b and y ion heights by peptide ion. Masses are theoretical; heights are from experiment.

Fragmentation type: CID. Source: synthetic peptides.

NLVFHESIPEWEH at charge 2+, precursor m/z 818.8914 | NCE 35
285.119;4.0 [y2+]
327.203;7.0 [b3+]
414.206;3.0 [b7++]
471.199;8.0 [y3+]
474.271;2.0 [b4+]
513.730;1.0 [y8++]
582.259;9.0 [y9++]
583.796;4.0 [b10++]
600.241;2.0 [y4+]
611.330;9.0 [b5+]
655.794;15.0 [y10++]
676.835;1.0 [b11++]
697.294;100.0 [y5+]
705.328;17.0 [y11++]
740.373;16.0 [b6+]
741.357;10.0 [b12++]
761.870;3.0 [y12++]
810.378;17.0 [y6+]
827.405;6.0 [b7+]
897.410;15.0 [y7+]
940.489;46.0 [b8+]
1026.453;15.0 [y8+]
1037.542;1.0 [b9+]
1163.512;18.0 [y9+]
1166.584;8.0 [b10+]
1310.580;17.0 [y10+]
1352.663;5.0 [b11+]
1409.648;2.0 [y11+]
1481.706;17.0 [b12+]

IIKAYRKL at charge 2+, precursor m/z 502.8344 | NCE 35
227.175;7.0 [b2+]
260.197;2.0 [y2+]
355.270;7.0 [b3+]
373.240;3.0 [b6++]
389.750;100.0 [y6++]
416.298;3.0 [y3+]
426.307;9.0 [b4+]
437.287;24.0 [b7++]
446.292;42.0 [y7++]
579.361;20.0 [y4+]
650.398;49.0 [y5+]
745.472;3.0 [b6+]
778.493;42.0 [y6+]
891.577;2.0 [y7+]

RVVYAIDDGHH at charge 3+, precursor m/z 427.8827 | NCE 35
156.077;14.0 [y1+]
175.582;3.0 [y3++]
233.096;11.0 [y4++]
259.658;2.0 [b4++]
290.609;24.0 [y5++]
293.136;2.0 [y2+]
295.176;11.0 [b5++]
347.151;30.0 [y6++]
350.157;20.0 [y3+]
351.719;16.0 [b6++]
355.245;3.0 [b3+]
382.670;11.0 [y7++]
409.232;21.0 [b7++]
465.184;32.0 [y4+]
466.745;4.0 [b8++]
495.256;2.0 [b9++]
513.736;3.0 [y9++]
518.309;23.0 [b4+]
563.270;10.0 [y10++]
563.786;18.0 [b10++]
580.211;96.0 [y5+]
589.346;100.0 [b5+]
693.295;8.0 [y6+]
702.430;17.0 [b6+]
764.332;3.0 [y7+]
817.457;4.0 [b7+]

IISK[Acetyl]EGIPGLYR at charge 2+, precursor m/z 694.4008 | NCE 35
227.175;1.0 [b2+]
338.182;5.0 [y2+]
484.313;1.0 [b4+]
508.288;3.0 [y4+]
537.801;2.0 [y9++]
581.317;18.0 [y10++]
605.341;100.0 [y5+]
613.356;8.0 [b5+]
637.859;2.0 [y11++]
670.377;7.0 [b6+]
718.425;4.0 [y6+]
775.446;21.0 [y7+]
783.461;38.0 [b7+]
880.514;1.0 [b8+]
904.489;15.0 [y8+]
1050.619;6.0 [b10+]
1074.594;2.0 [y9+]
1161.626;11.0 [y10+]
1213.683;2.0 [b11+]

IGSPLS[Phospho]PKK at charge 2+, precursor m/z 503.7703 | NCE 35
147.113;6.0 [y1+]
171.113;13.0 [b2+]
258.145;32.0 [b3+]
270.133;6.0 [y4++]
275.208;2.0 [y2+]
326.675;14.0 [y5++]
355.198;5.0 [b4+]
372.261;30.0 [y3+]
375.202;26.0 [y6++]
418.717;100.0 [y7++]
430.717;5.0 [b8++]
447.228;29.0 [y8++]
468.282;17.0 [b5+]
539.259;18.0 [y4+]
635.280;2.0 [b6+]
652.343;11.0 [y5+]
732.333;3.0 [b7+]
749.396;64.0 [y6+]
836.428;14.0 [y7+]
860.428;21.0 [b8+]
893.449;12.0 [y8+]

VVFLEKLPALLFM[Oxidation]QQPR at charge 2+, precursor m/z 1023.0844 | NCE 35
346.213;2.0 [b3+]
459.297;2.0 [b4+]
499.308;1.0 [b9++]
560.303;3.0 [y9++]
588.339;9.0 [b5+]
608.829;1.0 [y10++]
665.371;2.0 [y11++]
675.324;5.0 [y5+]
716.434;7.0 [b6+]
729.419;4.0 [y12++]
759.444;1.0 [b13++]
793.940;2.0 [y13++]
822.393;5.0 [y6+]
823.473;1.0 [b14++]
829.518;55.0 [b7+]
850.482;5.0 [y14++]
887.502;15.0 [b15++]
924.016;6.0 [y15++]
926.571;3.0 [b8+]
935.477;9.0 [y7+]
936.029;2.0 [b16++]
973.550;2.0 [y16++]
997.608;5.0 [b9+]
1048.561;3.0 [y8+]
1110.692;4.0 [b10+]
1119.598;2.0 [y9+]
1216.651;100.0 [y10+]
1223.776;3.0 [b11+]
1329.735;25.0 [y11+]
1370.845;2.0 [b12+]
1457.830;6.0 [y12+]
1586.872;3.0 [y13+]
1773.997;3.0 [b15+]
1871.050;1.0 [b16+]

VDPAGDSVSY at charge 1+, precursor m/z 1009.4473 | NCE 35
440.214;2.0 [b5+]
555.241;7.0 [b6+]
627.262;4.0 [y6+]
642.273;14.0 [b7+]
741.341;100.0 [b8+]
795.352;88.0 [y8+]
828.373;34.0 [b9+]
910.379;1.0 [y9+]

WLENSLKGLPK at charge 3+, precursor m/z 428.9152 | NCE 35
147.113;5.0 [y1+]
244.166;78.0 [y2+]
271.687;4.0 [y5++]
300.171;20.0 [b2+]
357.250;8.0 [y3+]
371.745;7.0 [y7++]
414.271;72.0 [y4+]
436.237;2.0 [b7++]
464.748;5.0 [b8++]
493.287;32.0 [y9++]
521.290;100.0 [b9++]
542.366;4.0 [y5+]
543.256;3.0 [b4+]
549.830;34.0 [y10++]
569.816;7.0 [b10++]
630.288;5.0 [b5+]
655.450;2.0 [y6+]
742.482;3.0 [y7+]
743.372;3.0 [b6+]
856.525;2.0 [y8+]

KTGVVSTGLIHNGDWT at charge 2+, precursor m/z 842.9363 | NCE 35
287.171;2.0 [b3+]
306.145;4.0 [y2+]
386.240;6.0 [b4+]
421.172;1.0 [y3+]
485.308;11.0 [b5+]
547.322;7.0 [b11++]
557.270;2.0 [y10++]
572.340;7.0 [b6+]
592.236;10.0 [y5+]
600.786;3.0 [y11++]
604.343;11.0 [b12++]
632.854;5.0 [b13++]
650.320;3.0 [y12++]
673.388;9.0 [b7+]
690.367;64.0 [b14++]
699.854;2.0 [y13++]
728.365;5.0 [y14++]
729.295;48.0 [y6+]
730.409;14.0 [b8+]
778.889;12.0 [y15++]
783.407;100.0 [b15++]
955.463;3.0 [y8+]
956.578;45.0 [b10+]
1012.485;16.0 [y9+]
1093.636;32.0 [b11+]
1113.532;17.0 [y10+]
1200.564;34.0 [y11+]
1207.679;5.0 [b12+]
1264.701;2.0 [b13+]
1299.633;19.0 [y12+]
1379.728;8.0 [b14+]
1398.701;2.0 [y13+]
1455.723;8.0 [y14+]
1556.770;7.0 [y15+]

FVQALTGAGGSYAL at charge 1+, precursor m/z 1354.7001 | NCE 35
559.324;2.0 [b5+]
567.277;1.0 [y6+]
638.314;2.0 [y7+]
660.372;8.0 [b6+]
695.336;12.0 [y8+]
717.393;5.0 [b7+]
788.430;23.0 [b8+]
796.384;17.0 [y9+]
845.452;10.0 [b9+]
902.473;19.0 [b10+]
909.468;9.0 [y10+]
980.505;8.0 [y11+]
989.505;26.0 [b11+]
1108.563;12.0 [y12+]
1152.568;47.0 [b12+]
1207.632;3.0 [y13+]
1223.605;100.0 [b13+]

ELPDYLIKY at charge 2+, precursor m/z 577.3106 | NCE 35
182.081;9.0 [y1+]
243.134;7.0 [b2+]
310.176;27.0 [y2+]
423.260;12.0 [y3+]
456.247;100.0 [y7++]
486.774;3.0 [b8++]
536.344;16.0 [y4+]
699.408;4.0 [y5+]
731.361;2.0 [b6+]
814.435;2.0 [y6+]
844.445;10.0 [b7+]
911.487;35.0 [y7+]
972.540;8.0 [b8+]

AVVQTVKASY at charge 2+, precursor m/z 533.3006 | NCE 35
171.113;11.3 [b2+]
182.081;32.0 [y1+]
269.113;23.7 [y2+]
270.181;21.7 [b3+]
340.150;11.3 [y3+]
363.729;2.1 [b7++]
398.240;15.5 [b4+]
399.248;8.2 [b8++]
442.764;24.7 [b9++]
448.248;100.0 [y8++]
468.245;33.0 [y4+]
497.782;2.1 [y9++]
499.287;16.5 [b5+]
567.314;29.9 [y5+]
598.356;28.9 [b6+]
668.361;56.7 [y6+]
726.451;8.2 [b7+]
796.420;44.3 [y7+]
797.488;51.6 [b8+]
884.520;77.3 [b9+]
895.488;26.8 [y8+]

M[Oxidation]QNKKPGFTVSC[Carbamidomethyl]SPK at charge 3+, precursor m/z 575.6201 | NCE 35
244.166;33.3 [y2+]
259.623;11.1 [b4++]
276.101;22.2 [b2+]
331.198;16.7 [y3+]
390.144;16.7 [b3+]
400.708;5.6 [b7++]
474.242;27.8 [b8++]
491.228;22.2 [y4+]
518.239;38.9 [b4+]
524.766;38.9 [b9++]
540.263;72.2 [y10++]
578.260;16.7 [y5+]
604.311;44.4 [y11++]
617.816;11.1 [b11++]
646.334;38.9 [b5+]
668.358;27.8 [y12++]
677.329;88.9 [y6+]
697.831;16.7 [b12++]
725.380;100.0 [y13++]
741.347;38.9 [b13++]
743.387;11.1 [b6+]
778.376;88.9 [y7+]
789.874;22.2 [b14++]
800.408;11.1 [b7+]
925.445;16.7 [y8+]
982.466;16.7 [y9+]
1079.519;38.9 [y10+]

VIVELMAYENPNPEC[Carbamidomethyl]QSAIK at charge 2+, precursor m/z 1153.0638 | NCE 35
418.266;3.0 [y4+]
441.271;1.0 [b4+]
546.325;3.0 [y5+]
554.355;4.0 [b5+]
572.277;2.0 [y10++]
685.395;7.0 [b6+]
706.355;8.0 [y6+]
756.432;23.0 [b7+]
810.870;1.0 [y14++]
835.398;2.0 [y7+]
876.390;1.0 [y15++]
919.496;31.0 [b8+]
932.451;46.0 [y8+]
997.453;9.0 [y17++]
1046.494;16.0 [y9+]
1046.988;4.0 [y18++]
1048.538;60.0 [b9+]
1103.530;3.0 [y19++]
1143.546;94.0 [y10+]
1162.581;16.0 [b10+]
1257.589;100.0 [y11+]
1259.634;10.0 [b11+]
1373.677;20.0 [b12+]
1386.632;40.0 [y12+]
1470.730;2.0 [b13+]
1549.695;33.0 [y13+]
1599.772;7.0 [b14+]
1620.732;17.0 [y14+]
1751.773;5.0 [y15+]
1759.803;4.0 [b15+]
1887.862;5.0 [b16+]
1974.894;5.0 [b17+]